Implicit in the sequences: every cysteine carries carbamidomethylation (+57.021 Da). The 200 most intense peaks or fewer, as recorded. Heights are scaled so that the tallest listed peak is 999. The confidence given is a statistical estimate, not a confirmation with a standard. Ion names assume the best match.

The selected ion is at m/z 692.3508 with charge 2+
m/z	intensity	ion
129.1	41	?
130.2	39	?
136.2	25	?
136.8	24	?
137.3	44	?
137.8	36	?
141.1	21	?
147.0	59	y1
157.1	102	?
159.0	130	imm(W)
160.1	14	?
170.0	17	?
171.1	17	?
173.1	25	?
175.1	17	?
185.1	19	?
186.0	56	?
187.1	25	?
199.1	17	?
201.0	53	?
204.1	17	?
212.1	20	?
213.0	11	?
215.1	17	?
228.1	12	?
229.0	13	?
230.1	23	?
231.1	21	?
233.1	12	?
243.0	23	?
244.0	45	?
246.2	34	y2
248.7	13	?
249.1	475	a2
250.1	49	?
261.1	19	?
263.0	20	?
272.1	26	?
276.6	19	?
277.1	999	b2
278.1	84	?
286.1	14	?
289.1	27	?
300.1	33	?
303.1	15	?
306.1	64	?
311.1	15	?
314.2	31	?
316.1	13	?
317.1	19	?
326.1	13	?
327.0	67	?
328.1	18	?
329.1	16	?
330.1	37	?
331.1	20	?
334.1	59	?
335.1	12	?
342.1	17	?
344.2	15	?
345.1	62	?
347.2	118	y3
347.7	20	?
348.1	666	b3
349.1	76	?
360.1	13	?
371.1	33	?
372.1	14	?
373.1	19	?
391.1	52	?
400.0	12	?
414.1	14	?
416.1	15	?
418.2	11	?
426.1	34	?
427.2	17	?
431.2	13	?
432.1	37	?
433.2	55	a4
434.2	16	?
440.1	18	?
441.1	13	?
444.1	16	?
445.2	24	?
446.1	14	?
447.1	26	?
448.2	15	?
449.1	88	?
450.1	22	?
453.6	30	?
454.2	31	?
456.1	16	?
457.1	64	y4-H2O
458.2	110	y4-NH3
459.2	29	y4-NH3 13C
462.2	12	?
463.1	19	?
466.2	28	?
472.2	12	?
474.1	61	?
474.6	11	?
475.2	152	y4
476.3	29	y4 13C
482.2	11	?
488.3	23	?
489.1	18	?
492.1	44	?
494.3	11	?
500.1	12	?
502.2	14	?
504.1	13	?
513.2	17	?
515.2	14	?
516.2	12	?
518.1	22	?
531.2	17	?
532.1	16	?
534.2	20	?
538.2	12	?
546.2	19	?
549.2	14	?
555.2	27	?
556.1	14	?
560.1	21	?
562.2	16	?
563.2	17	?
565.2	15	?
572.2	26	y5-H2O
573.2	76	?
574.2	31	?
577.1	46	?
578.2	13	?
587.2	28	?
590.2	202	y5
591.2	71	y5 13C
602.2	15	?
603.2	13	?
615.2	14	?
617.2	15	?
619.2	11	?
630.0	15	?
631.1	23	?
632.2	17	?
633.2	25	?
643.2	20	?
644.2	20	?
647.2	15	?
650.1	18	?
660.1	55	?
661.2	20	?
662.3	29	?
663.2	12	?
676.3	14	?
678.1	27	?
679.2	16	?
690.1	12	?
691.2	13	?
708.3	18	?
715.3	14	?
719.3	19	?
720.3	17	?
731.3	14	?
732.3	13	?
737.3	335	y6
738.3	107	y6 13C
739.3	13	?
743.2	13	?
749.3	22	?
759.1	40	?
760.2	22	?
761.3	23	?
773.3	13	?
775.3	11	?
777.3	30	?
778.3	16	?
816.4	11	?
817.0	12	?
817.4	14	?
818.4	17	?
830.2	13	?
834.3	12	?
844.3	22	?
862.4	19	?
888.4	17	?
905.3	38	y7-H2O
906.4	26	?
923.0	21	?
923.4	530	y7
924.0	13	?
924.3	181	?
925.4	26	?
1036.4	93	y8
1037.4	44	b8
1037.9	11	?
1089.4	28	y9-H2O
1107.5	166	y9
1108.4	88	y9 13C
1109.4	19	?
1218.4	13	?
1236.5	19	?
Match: FEAIWFDQTVK
P(correct): 99%
Alternative assignments: none close
Molecular formula: C67H94N14O18; From protein: DNA-binding dual master transcriptional regulator RpaA (Tery_4937, Q10V72); Order not fixed by the main ion series: F1-E2

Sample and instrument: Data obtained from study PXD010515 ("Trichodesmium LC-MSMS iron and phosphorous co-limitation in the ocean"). Sample origin: Trichodesmium erythraeum IMS101. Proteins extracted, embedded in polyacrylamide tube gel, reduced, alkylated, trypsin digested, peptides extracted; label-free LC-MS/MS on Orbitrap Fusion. Conditions of this sample: strain: IMS101. The protease used was trypsin. The instrument used was Orbitrap Fusion. Expect fragment mass errors of up to 0.5 m/z.